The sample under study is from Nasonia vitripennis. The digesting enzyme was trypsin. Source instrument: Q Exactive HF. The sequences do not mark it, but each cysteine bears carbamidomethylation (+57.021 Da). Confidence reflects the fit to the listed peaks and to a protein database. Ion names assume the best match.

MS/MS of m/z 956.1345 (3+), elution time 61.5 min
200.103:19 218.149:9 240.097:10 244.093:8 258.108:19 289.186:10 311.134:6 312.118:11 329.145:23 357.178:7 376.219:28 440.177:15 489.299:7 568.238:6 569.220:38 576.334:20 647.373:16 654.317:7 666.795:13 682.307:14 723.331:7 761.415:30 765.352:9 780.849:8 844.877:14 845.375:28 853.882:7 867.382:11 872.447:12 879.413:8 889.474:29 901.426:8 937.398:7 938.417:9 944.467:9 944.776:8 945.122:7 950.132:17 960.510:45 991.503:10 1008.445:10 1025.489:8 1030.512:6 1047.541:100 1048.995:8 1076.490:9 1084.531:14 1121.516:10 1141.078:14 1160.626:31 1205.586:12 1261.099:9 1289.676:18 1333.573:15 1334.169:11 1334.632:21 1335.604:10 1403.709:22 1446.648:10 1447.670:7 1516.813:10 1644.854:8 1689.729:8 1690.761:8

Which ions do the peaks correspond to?
218.149	y2 +AK
289.186	y3 +A
376.219	y4 +S
489.299	y5 +I
576.334	y6 +S
647.373	y7 +A
761.415	y8 +N
889.474	y9 +Q
960.510	y10 +A
1047.541	y11 +S
1160.626	y12 +L
1289.676	y13 +E
1403.709	y14 +N
1516.813	y15 +L
1644.854	y16 +Q
991.503	y19++ +AHE
1084.531	y21++ +AD
1141.078	y22++ +L
1205.586	y23++ +E
200.103	b2 +QA
329.145	b3 +E
853.882	b15++
872.447	y9-NH3
1030.512	y11-NH3
1261.099	y24-NH3++
311.134	b3-H2O
312.118	b3-NH3
440.177	b4-NH3
568.238	b5-H2O
569.220	b5-NH3
682.307	b6-NH3
867.382	b8-H2O
938.417	b9-H2O
1333.573	b12-NH3
666.795	b12-H2O++
1446.648	b13-NH3
723.331	b13-H2O++
780.849	b14-NH3++
1689.729	b15-NH3
844.877	b15-H2O++
845.375	b15-NH3++
901.426	b16-H2O++
950.132	prec-H2O+++
240.097	int. EQ-H2O
244.093	int. NE
258.108	int. EQ
357.178	int. LNE

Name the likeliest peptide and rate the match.
QAEQELADAHEQLNELSAQNASISAAK
Chance of being right: 99%

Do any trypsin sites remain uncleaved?
No missed sites.

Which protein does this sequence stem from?
Myosin heavy chain, muscle (A0A7M7PYU5), residues 1760 to 1786 (not unique: other genes encoding it, 29).